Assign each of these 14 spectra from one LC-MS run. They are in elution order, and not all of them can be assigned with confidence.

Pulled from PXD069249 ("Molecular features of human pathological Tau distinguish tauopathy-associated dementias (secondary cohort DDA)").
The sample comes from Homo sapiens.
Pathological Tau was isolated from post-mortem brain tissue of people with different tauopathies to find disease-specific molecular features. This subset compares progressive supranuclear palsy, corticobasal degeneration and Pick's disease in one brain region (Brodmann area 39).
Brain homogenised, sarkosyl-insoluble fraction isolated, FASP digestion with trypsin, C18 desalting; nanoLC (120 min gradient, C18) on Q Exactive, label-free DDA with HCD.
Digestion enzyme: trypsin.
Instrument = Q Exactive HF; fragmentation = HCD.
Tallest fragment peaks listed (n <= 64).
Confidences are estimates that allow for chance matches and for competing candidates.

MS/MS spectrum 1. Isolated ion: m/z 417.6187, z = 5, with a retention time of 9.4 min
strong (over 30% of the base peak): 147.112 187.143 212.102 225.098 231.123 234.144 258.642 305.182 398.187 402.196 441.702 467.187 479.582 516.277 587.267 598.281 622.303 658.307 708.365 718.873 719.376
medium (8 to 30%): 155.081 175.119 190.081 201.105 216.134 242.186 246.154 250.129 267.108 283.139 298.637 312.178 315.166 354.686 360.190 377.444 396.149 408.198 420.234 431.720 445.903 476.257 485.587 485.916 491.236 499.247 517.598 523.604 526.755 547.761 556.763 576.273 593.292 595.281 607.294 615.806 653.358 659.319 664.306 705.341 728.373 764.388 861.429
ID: IKHEEAPGHRPTTNPNASK (90%)
Bonds covered: 8 of 18
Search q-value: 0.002
Precursor neutral mass: 2083.057 Da
Specificity: one end was not made by the enzyme
Stretches of unproven order: I1-K2, H3-A6, P7-G8, H9-T13, P15-N16
Fragment ions: y1 = 147.112 | y2 = 234.144 | y3 = 305.182 | y5 = 516.277 | y5++ = 258.642 | b2 = 242.186 | b6 = 708.365 | b6++ = 354.686 | b8++ = 431.720 | b13+++ = 485.587 | b14+++ = 523.604 | y2-H2O = 216.134 | y4-NH3 = 402.196 | y5-NH3 = 499.247 | y5-NH3++ = 250.129 | y8-NH3++ = 408.198 | b13-H2O++ = 718.873 | internal-PNA = 283.139 | internal-HEE = 396.149 | internal-HEEA = 467.187 | b13-H2O++ isotope = 719.376

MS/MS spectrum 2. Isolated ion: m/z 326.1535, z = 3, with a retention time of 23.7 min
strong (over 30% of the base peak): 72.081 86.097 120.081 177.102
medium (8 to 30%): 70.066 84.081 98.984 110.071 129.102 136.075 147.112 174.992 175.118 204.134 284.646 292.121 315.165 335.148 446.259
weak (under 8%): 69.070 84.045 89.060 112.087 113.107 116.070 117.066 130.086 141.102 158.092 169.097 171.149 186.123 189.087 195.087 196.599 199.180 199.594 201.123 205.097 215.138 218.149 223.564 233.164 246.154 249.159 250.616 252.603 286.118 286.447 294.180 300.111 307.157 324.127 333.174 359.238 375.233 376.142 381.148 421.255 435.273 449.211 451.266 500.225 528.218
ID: GEHGFIGCR isolated at M+1 (40%); else GDM[+15.9949]NPLEGK (20%); else anything else (40%)
Precursor neutral mass: 975.439 Da (M+1 peak)
Fragment ions for the leading candidate: y1 = 175.118 | y3 = 335.148 | b3 = 324.127 | b4 = 381.148 | b5 = 528.218 | y1-NH3 = 158.092 | a5 = 500.225 | immonium E-H2O = 84.045 | immonium L/I = 86.097 | immonium H = 110.071 | immonium R-NH3 = 112.087 | immonium F = 120.081

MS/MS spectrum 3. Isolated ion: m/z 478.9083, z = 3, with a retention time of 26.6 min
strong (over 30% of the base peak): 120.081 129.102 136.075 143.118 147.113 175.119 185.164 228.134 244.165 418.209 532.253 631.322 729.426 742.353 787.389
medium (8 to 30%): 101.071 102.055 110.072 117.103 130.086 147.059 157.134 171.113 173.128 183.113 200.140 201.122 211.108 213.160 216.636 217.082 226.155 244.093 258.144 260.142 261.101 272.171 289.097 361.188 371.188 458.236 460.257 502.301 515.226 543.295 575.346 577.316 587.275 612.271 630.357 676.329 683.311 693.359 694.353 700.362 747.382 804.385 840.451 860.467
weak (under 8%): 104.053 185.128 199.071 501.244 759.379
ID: KMTVTDQVNC[+71.0371]PK (90%)
Bonds covered: 9 of 11
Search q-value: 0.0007
Precursor neutral mass: 1433.703 Da
Stretches of unproven order: K1-M2, T5-D6
Fragment ions: y1 = 147.113 | y2 = 244.165 | y3 = 418.209 | y4 = 532.253 | y5 = 631.322 | y6 = 759.379 | b2 = 260.142 | b3 = 361.188 | b4 = 460.257 | b6 = 676.329 | b7 = 804.385 | y1-H2O = 129.102 | y1-NH3 = 130.086 | y2-H2O = 226.155 | y4-NH3 = 515.226 | y6-NH3 = 742.353 | b5-H2O = 543.295 | b10-H2O++ = 587.275 | immonium Q = 101.071 | immonium M = 104.053

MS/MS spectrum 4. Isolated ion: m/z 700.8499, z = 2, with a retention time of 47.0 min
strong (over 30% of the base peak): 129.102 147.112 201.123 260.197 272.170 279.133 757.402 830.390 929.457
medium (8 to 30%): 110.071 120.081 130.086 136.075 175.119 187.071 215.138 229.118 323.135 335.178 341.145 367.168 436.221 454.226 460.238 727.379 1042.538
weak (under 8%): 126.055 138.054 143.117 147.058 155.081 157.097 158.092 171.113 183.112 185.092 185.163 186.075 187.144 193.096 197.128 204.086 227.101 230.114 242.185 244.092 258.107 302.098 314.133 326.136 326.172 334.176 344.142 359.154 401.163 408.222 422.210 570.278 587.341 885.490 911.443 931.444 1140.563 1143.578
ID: EGATLVCGGNQVPR (99%)
Bonds covered: 8 of 13
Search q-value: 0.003
Precursor neutral mass: 1399.685 Da
Stretches of unproven order: E1-G2, G8-V12
Fragment ions: y1 = 175.119 | y2 = 272.170 | y7 = 727.379 | y8 = 830.390 | y9 = 929.457 | y10 = 1042.538 | y11 = 1143.578 | b2 = 187.071 | b3 = 258.107 | b4 = 359.154 | y1-NH3 = 158.092 | b4-H2O = 341.145 | b5-H2O = 454.226 | a3 = 230.114

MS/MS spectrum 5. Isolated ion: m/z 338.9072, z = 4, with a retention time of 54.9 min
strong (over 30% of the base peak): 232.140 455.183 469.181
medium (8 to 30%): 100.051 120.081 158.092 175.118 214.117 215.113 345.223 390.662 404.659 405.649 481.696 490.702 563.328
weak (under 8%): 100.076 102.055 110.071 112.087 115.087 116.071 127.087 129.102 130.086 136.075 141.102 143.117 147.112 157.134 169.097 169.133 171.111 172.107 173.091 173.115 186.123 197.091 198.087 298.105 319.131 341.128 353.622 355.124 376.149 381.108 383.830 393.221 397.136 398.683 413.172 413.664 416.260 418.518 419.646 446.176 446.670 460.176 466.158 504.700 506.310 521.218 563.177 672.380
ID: VNVDEVGGEALGR, carrying a calcium ion in place of two protons (+37.947 Da) at an undetermined site (90%)
Precursor neutral mass: 1351.600 Da
Fragment ions: y1 = 175.118 | y2 = 232.140 | y3 = 345.223 | y3++ = 173.115 | y4 = 416.260 | b2 = 214.117 | b4 = 466.158 | y1-NH3 = 158.092 | y2-NH3 = 215.113 | b2-NH3 = 197.091 | a2 = 186.123 | immonium E = 102.055 | immonium R-NH3 = 112.087

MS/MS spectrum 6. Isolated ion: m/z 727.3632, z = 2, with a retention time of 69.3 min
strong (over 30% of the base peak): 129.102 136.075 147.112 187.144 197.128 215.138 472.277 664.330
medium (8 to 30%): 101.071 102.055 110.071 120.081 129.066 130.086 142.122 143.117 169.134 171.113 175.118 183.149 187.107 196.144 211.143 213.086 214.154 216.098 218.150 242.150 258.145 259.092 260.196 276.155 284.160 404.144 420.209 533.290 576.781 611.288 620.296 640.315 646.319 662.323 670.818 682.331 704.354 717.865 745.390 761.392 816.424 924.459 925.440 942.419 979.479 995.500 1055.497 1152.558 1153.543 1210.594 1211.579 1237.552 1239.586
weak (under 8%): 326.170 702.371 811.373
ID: ITSPLMEPSSIEK with a sodium ion in place of a proton (+21.982 Da); the site is not settled (90%)
Precursor neutral mass: 1452.712 Da
Fragment ions: y1 = 147.112 | y2 = 276.155 | y7 = 811.373 | y8 = 942.419 | y9 = 1055.497 | y10 = 1152.558 | y10++ = 576.781 | y11 = 1239.586 | y11++ = 620.296 | y12++ = 670.818 | b2 = 215.138 | y1-H2O = 129.102 | y1-NH3 = 130.086 | y2-H2O = 258.145 | y11-H2O++ = 611.288 | b2-H2O = 197.128 | b3-H2O = 284.160 | a2 = 187.144 | immonium E = 102.055

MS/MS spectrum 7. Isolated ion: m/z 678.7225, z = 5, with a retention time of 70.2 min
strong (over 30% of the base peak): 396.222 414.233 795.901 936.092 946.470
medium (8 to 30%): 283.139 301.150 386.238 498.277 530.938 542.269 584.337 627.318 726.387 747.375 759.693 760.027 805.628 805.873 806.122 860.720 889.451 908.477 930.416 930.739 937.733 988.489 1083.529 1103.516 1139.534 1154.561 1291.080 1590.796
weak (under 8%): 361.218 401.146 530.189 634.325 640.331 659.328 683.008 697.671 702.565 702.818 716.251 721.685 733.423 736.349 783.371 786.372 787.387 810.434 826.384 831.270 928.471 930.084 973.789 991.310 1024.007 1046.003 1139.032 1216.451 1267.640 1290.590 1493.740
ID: AVGDKLPEC[+71.0371]EADDGCPKPPEIAHGYVEHSVR (70%); else anything else (30%)
Precursor neutral mass: 3388.576 Da
Fragment ions: y3 = 361.218 | y4 = 498.277 | y5 = 627.318 | y6 = 726.387 | y7 = 889.451 | y8 = 946.470 | y9 = 1083.529 | y9++ = 542.269 | y10 = 1154.561 | y11 = 1267.640 | y11++ = 634.325 | y13 = 1493.740 | y13++ = 747.375 | y14 = 1590.796 | y14++ = 795.901 | y14+++ = 530.938 | y16++ = 908.477 | y18++ = 988.489 | y18+++ = 659.328 | y19++ = 1046.003 | y19+++ = 697.671 | y20++ = 1103.516 | y21++ = 1139.032 | y21+++ = 759.693 | y23++ = 1290.590 | y23+++ = 860.720 | y25+++ = 936.092 | y26+++ = 973.789 | b6 = 584.337 | b8 = 810.434 | y14-NH3++ = 787.387 | internal-GDK = 301.150 | internal-PEC[+71.0371] = 401.146 | internal-GDKL = 414.233 | internal-PEC[+71.0371]E = 530.189 | internal-PEC[+71.0371]EAD = 716.251 | y21+++ isotope = 760.027 | y21++ isotope = 1139.534 | y23++ isotope = 1291.080

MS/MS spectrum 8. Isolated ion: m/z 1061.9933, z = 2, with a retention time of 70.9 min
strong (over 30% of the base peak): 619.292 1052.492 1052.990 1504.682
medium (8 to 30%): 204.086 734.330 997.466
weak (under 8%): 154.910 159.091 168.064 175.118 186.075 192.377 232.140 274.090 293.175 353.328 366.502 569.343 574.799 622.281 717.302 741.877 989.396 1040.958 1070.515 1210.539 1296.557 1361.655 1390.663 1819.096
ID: ELGLREENEGVYN[+0.9840]GSWGGR (90%)
Bonds covered: 8 of 18
Precursor neutral mass: 2121.972 Da
Stretches of unproven order: L2-R5, N8-E9, G10-Y12, G14-G17
Fragment ions: y1 = 175.118 | y2 = 232.140 | y6 = 619.292 | y7 = 734.330 | y12 = 1296.557 | y18++ = 997.466 | b5 = 569.343 | b9 = 1070.515 | b13 = 1504.682 | y7-NH3 = 717.302 | b9-H2O = 1052.492 | p-H2O++ = 1052.990 | immonium W = 159.091

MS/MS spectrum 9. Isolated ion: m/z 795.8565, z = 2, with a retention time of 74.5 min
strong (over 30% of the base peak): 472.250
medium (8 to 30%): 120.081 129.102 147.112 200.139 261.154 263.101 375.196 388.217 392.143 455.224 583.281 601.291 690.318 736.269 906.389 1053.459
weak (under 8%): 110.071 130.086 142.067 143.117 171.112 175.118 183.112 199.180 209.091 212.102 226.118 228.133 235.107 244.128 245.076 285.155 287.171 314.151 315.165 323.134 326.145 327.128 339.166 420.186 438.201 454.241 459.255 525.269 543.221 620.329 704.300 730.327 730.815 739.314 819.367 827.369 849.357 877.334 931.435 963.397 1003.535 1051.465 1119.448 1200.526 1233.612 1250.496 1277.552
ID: LCM[+15.9949]GS[-18.0106]GLNLCEPNNK (80%); else anything else (20%)
Precursor neutral mass: 1589.698 Da
Fragment ions: y1 = 147.112 | y2 = 261.154 | y3 = 375.196 | y4 = 472.250 | y5 = 601.291 | y6 = 704.300 | y8 = 931.435 | y14++ = 739.314 | b11 = 1119.448 | y1-H2O = 129.102 | y1-NH3 = 130.086 | y2-NH3 = 244.128 | y4-H2O = 454.241 | y4-NH3 = 455.224 | y5-H2O = 583.281 | internal-GL-CO = 143.117 | internal-GL = 171.112 | internal-LN-CO = 200.139 | internal-PN = 212.102 | internal-LN = 228.133 | internal-GLN = 285.155 | internal-PNN = 326.145

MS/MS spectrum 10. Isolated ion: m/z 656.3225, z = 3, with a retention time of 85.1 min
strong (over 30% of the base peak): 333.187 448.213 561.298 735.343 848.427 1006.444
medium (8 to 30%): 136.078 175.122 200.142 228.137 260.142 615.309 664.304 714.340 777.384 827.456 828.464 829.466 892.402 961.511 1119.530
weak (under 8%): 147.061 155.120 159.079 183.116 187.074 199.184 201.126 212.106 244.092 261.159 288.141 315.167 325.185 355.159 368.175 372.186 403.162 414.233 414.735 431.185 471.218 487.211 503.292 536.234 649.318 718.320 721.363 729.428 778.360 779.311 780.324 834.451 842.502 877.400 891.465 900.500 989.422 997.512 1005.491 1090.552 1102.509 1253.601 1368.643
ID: NLNEKDYELLC[+71.0371]LDGTR (90%)
Bonds covered: 10 of 15
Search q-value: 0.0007
Precursor neutral mass: 1965.946 Da
Stretches of unproven order: N1-E4, G14-R16
Fragment ions: y3 = 333.187 | y4 = 448.213 | y5 = 561.298 | y6 = 735.343 | y6++ = 368.175 | y7 = 848.427 | y8 = 961.511 | y9 = 1090.552 | y11 = 1368.643 | b4 = 471.218 | b6 = 714.340 | b7 = 877.400 | b8 = 1006.444 | b9 = 1119.530 | y4-NH3 = 431.185 | y6-NH3 = 718.320 | b8-NH3 = 989.422 | b9-NH3 = 1102.509 | internal-NE = 244.092 | internal-NEK = 372.186 | internal-C[+71.0371]LD = 403.162 | internal-NEKD = 487.211 | internal-EKDY = 536.234

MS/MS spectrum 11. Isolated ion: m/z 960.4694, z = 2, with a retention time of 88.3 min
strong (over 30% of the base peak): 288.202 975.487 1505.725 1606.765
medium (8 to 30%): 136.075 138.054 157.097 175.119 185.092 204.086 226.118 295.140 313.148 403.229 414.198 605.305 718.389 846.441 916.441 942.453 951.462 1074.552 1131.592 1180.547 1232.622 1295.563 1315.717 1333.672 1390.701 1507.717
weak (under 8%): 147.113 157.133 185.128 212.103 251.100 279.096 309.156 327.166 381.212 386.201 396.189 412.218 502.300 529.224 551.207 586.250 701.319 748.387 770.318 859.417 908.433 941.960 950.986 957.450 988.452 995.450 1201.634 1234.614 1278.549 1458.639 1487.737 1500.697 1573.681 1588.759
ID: SPQTN[+0.9840]GTTGVEQICVDIR isolated at M+1 (90%)
Bonds covered: 17 of 17
Precursor neutral mass: 1918.924 Da (M+1 peak)
Stretches of unproven order: none
Fragment ions: y1 = 175.119 | y2 = 288.202 | y3 = 403.229 | y4 = 502.300 | y5 = 605.305 | y6 = 718.389 | y7 = 846.441 | y8 = 975.487 | y9 = 1074.552 | y10 = 1131.592 | y11 = 1232.622 | y12 = 1333.672 | y13 = 1390.701 | y14 = 1505.725 | y15 = 1606.765 | y17++ = 916.441 | b2 = 185.092 | b3 = 313.148 | b4 = 414.198 | b5 = 529.224 | b6 = 586.250 | y3-NH3 = 386.201 | y14-H2O = 1487.737 | y15-H2O = 1588.759 | y16-NH3++ = 859.417 | b3-H2O = 295.140 | b4-H2O = 396.189 | b8-H2O = 770.318 | a2 = 157.097 | p-NH3++ = 951.462 | internal-PQ = 226.118 | internal-PQT-H2O = 309.156 | internal-PQT = 327.166

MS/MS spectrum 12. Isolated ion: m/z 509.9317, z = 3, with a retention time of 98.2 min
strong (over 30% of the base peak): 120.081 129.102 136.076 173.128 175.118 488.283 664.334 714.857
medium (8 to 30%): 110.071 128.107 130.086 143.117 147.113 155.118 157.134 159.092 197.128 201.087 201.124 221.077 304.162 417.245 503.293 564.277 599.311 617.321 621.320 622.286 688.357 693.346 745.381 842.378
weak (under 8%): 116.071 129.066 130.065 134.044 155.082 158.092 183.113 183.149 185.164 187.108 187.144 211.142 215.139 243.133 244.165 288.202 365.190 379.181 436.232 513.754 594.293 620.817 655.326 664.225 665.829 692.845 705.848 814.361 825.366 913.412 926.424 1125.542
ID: VTSLTACLVDQSLR, carrying a sodium ion in place of a proton (+21.982 Da) at an undetermined site (90%)
Precursor neutral mass: 1526.773 Da
Fragment ions: y1 = 175.118 | y2 = 288.202 | y4 = 503.293 | y9++ = 513.754 | y10++ = 564.277 | y11++ = 620.817 | y12++ = 664.334 | y13++ = 714.857 | b2 = 201.124 | y1-NH3 = 158.092 | y5-H2O = 622.286 | y12-H2O++ = 655.326 | y13-H2O++ = 705.848 | b2-H2O = 183.113 | a2 = 173.128 | y11++ isotope = 621.320

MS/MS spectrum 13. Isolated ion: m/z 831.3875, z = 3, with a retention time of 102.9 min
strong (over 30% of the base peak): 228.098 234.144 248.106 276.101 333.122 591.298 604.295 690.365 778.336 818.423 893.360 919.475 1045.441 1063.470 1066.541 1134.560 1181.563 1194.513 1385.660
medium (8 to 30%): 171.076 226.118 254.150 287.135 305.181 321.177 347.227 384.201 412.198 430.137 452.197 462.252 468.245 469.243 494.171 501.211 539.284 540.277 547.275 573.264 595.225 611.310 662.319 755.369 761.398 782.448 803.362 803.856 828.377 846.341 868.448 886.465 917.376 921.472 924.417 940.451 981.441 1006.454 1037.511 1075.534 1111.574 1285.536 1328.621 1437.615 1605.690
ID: QAFTDVATGSLGQGLGAACGM[+15.9949]AYTGK isolated at M+1 (45%); else QAFTDVATGSLGQ[+0.9840]GLGAACGM[+15.9949]AYTGK (35%); else Q[+0.9840]AFTDVATGSLGQGLGAACGM[+15.9949]AYTGK (5%)
Precursor neutral mass: 2491.141 Da (M+1 peak)
Fragment ions for the leading candidate: y3 = 305.181 | y4 = 468.245 | y5 = 539.284 | y8 = 846.341 | y9 = 917.376 | y11 = 1045.441 | b6 = 662.319 | y10-CH4SO = 924.417 | y11-CH4SO = 981.441

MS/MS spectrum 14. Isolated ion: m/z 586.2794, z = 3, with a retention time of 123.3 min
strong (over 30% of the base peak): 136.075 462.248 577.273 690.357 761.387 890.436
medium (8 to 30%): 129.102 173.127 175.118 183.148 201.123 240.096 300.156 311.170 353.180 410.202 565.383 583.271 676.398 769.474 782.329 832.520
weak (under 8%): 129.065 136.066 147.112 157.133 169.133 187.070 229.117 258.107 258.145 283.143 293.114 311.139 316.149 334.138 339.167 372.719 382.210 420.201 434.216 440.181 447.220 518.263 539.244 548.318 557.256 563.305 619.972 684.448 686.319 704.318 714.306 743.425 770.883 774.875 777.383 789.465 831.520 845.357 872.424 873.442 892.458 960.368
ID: EQLGEFYEALDC[+71.0371]LR (75%); else anything else (25%)
Precursor neutral mass: 1755.816 Da
Fragment ions: y1 = 175.118 | y3 = 462.248 | y4 = 577.273 | y5 = 690.357 | y6 = 761.387 | y7 = 890.436 | b2 = 258.107 | b5 = 557.256 | b6 = 704.318 | y7-H2O = 872.424 | b2-H2O = 240.096 | b3-H2O = 353.180 | b4-H2O = 410.202 | b5-H2O = 539.244 | internal-GE = 187.070 | internal-LD-CO = 201.123 | internal-LD = 229.117 | internal-FY-CO = 283.143 | internal-YE = 293.114 | internal-LGE = 300.156 | internal-FY = 311.139 | internal-GEF = 334.138 | internal-EFY = 440.181 | internal-LGEF = 447.220 | immonium Y = 136.075